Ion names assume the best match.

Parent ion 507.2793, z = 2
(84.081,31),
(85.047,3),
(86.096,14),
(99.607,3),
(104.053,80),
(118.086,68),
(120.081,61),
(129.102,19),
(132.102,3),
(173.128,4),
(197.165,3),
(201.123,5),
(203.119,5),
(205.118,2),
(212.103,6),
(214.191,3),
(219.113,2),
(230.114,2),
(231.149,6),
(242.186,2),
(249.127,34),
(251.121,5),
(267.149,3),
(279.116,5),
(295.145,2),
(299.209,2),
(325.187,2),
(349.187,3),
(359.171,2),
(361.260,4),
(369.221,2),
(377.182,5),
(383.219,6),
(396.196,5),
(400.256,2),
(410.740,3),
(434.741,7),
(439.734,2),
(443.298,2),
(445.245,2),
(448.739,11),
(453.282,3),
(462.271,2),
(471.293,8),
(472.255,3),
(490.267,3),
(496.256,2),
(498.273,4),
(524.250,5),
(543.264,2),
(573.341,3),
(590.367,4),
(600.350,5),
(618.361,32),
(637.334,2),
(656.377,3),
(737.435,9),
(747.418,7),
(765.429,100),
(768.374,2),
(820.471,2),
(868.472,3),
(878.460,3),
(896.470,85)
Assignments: 84.081 (imm K-NH3), 86.096 (imm L/I), 104.053 (imm M), 118.086 (y1), 120.081 (imm F), 212.103 (internal GTA-H2O), 214.191 (a2), 219.113 (internal AF), 230.114 (internal GTA), 242.186 (b2), 249.127 (y2), 251.121 (internal FM-CO), 267.149 (internal FF-CO), 279.116 (internal FM), 295.145 (internal FF), 299.209 (b3), 377.182 (internal GTAF), 383.219 (b7(2+)), 396.196 (y3), 400.256 (b4), 439.734 (b8-H2O(2+)), 443.298 (a5), 448.739 (b8(2+)), 453.282 (b5-H2O), 471.293 (b5), 498.273 (precursor-H2O(2+)), 543.264 (y4), 590.367 (a6), 600.350 (b6-H2O), 618.361 (b6), 737.435 (a7), 747.418 (b7-H2O), 765.429 (b7), 868.472 (a8), 878.460 (b8-H2O), 896.470 (b8)
What it could be: {"KLGTAFFMV": "very strong, 99%"}
PTMs: none
Chemical formula: C49H76N10O11S
Calculated monoisotopic mass: 1012.5416 Da
Matched intensity: 85%
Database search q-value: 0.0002
Protein: Proton-coupled zinc antiporter SLC30A5 (SLC30A5, Q8TAD4)
Protein positions: 67-75
Protein's organism: Homo sapiens
Observed mass: 1012.544 Da

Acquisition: The sample material stems from Homo sapiens. Recorded for this sample: run type: fraction series; strain: SK-N-MC expressing HLA-A*02:01; material: cells; health: Ewing sarcoma; treatment: interferon gamma; dose: 100 IU/mL; time: 24 h; extract: HLA class I peptides (bb7.2 immunoprecipitation); fraction: 5. No protease was added before measurement. Spectra were acquired by HCD fragmentation; the instrument was Orbitrap Fusion.